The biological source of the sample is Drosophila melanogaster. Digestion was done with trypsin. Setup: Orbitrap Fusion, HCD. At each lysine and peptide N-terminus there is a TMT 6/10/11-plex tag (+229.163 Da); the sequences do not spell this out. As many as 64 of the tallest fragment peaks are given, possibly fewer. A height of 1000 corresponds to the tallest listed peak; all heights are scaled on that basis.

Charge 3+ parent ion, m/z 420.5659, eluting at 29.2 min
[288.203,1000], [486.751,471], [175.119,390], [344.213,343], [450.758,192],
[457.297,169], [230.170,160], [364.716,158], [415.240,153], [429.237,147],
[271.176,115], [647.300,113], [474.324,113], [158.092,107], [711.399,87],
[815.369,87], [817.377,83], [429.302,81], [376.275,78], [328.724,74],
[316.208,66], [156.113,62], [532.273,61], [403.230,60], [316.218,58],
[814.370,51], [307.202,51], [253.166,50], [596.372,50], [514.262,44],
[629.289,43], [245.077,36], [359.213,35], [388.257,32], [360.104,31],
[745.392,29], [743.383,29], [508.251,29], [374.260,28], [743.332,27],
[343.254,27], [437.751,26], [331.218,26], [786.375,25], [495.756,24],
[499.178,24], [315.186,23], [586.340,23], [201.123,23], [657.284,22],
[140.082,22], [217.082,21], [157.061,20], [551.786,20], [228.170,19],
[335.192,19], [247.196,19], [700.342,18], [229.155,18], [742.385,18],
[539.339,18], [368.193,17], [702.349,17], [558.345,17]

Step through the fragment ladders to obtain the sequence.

Since the precursor at m/z 420.5659 has charge 3+, its neutral mass is 1258.676 Da.

y ions: C-terminus first, starting mass water plus a proton (19.018):
y1 175.119: +156.101 = R
y2 288.203: +113.084 = L/I
y3 403.230: +115.027 = D
y4 532.273: +129.043 = E
y5 647.300: +115.027 = D
MH+ minus the last y ion: 612.38 = an unresolved gap

The b ladder begins at 1.007 (a proton) and is read from the N-terminus:
b1 344.213: +343.206 = N with the terminal +229.16
b2 457.297: +113.084 = L/I

Between the cleavages of b 457.297 and y 647.300, by the precursor mass: 156.09 = R

The match is NLRDEDLR (calculated mass 1258.683 Da). Telling L from I takes more than these masses.

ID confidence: 99%
Assignments: 158.092 (y1-17) | 175.119 (y1) | 217.082 (internal DE-28) | 230.170 (whole tag) | 245.077 (internal DE) | 271.176 (y2-17) | 288.203 (y2) | 307.202 (b3(2+)) | 316.218 (a1) | 344.213 (b1) | 360.104 (internal DED) | 364.716 (b4(2+)) | 403.230 (y3) | 429.237 (b5(2+)) | 429.302 (a2) | 457.297 (b2) | 486.751 (b6(2+)) | 514.262 (y4-18) | 532.273 (y4) | 596.372 (b3-17) | 629.289 (y5-18) | 647.300 (y5) | 711.399 (b4-17) | 786.375 (y6-17)